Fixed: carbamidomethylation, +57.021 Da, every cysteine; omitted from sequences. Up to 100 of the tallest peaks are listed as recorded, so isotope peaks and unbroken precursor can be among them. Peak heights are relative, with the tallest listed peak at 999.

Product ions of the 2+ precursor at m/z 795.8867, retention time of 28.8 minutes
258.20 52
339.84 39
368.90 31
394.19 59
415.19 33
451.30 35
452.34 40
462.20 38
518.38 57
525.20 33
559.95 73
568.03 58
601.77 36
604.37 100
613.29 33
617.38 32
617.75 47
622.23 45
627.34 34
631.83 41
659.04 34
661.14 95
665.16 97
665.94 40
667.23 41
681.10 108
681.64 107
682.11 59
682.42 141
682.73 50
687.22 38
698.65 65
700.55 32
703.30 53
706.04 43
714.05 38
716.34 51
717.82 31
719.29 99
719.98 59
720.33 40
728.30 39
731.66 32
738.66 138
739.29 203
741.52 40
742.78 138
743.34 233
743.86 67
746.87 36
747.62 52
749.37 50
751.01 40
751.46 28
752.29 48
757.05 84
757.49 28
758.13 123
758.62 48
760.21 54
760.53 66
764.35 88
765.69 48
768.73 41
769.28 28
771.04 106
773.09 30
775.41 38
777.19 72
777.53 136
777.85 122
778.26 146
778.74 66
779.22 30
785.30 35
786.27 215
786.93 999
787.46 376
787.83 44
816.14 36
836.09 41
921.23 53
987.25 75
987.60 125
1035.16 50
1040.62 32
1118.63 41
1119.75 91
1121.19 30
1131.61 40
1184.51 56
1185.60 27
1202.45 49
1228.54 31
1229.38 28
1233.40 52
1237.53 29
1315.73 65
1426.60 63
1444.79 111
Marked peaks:
y6: 604.37
y11: 1118.63
b9: 987.60
b11 +GS: 1131.61
b12 +A: 1202.45
b13 +L: 1315.73
b14 +E: 1444.79
y2-H2O: 258.20
b6-H2O: 613.29
b12-H2O: 1184.51
precursor-H2O++: 786.93
Leading candidate: EVEDASRAEGSALEK
ID confidence: near certain
Close rivals: n/a
PTMs: none
Precursor mass error: +3.5 ppm
Backbone bonds with an ion: 6 of 14
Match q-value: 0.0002
Measured neutral mass: 1589.759 Da

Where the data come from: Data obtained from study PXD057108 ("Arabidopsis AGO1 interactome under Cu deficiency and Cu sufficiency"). Material from Arabidopsis thaliana was analysed. Sample conditions: strain: Col-0; material: seedlings; time: 12 days growth; extract: Strep-Tactin affinity purification of TST-AGO1 complexes. The protein sample was treated with trypsin for digestion. Instrument: Orbitrap Fusion, CID. Fragments were measured at unit resolution, so match them within 0.5 m/z.